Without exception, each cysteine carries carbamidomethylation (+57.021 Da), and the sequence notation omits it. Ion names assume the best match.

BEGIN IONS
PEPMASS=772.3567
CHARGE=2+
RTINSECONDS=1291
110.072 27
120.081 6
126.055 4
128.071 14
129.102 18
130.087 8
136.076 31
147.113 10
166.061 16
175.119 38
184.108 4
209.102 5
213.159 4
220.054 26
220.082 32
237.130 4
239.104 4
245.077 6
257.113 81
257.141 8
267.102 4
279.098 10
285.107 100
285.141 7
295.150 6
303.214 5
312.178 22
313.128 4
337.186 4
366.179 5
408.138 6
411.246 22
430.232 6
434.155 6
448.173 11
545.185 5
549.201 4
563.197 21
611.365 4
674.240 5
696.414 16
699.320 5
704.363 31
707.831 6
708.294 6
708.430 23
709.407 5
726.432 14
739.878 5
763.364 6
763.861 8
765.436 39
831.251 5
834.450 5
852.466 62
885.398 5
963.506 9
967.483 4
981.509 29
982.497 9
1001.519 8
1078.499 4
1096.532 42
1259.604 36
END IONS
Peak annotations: imm H = 110.072 | a1+ = 128.071 | imm Y = 136.076 | y1+ = 175.119 | internal IV = 213.159 | internal DE = 245.077 | a2+ = 257.113 | b2-H2O+ = 267.102 | internal YD = 279.098 | b2+ = 285.107 | y2-NH3+ = 295.150 | y2+ = 312.178 | internal EYD = 408.138 | y3+ = 411.246 | b3+ = 448.173 | b4-H2O+ = 545.185 | b4+ = 563.197 | y5+ = 611.365 | b5-H2O+ = 674.240 | y7+ = 765.436 | y8-H2O+ = 834.450 | y8+ = 852.466 | y9-H2O+ = 963.506 | y9+ = 981.509 | y10+ = 1096.532 | y11+ = 1259.604
Peptide: [Delta:H(2)C(2)]-EEYDESGPSIVHR [0.80]
Neutral mass: 1542.699 Da

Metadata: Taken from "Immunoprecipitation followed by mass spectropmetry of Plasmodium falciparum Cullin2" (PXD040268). Source species: Plasmodium falciparum 3D7. The proteins had been digested by trypsin. Precursors were fragmented using HCD; instrument: Q Exactive HF.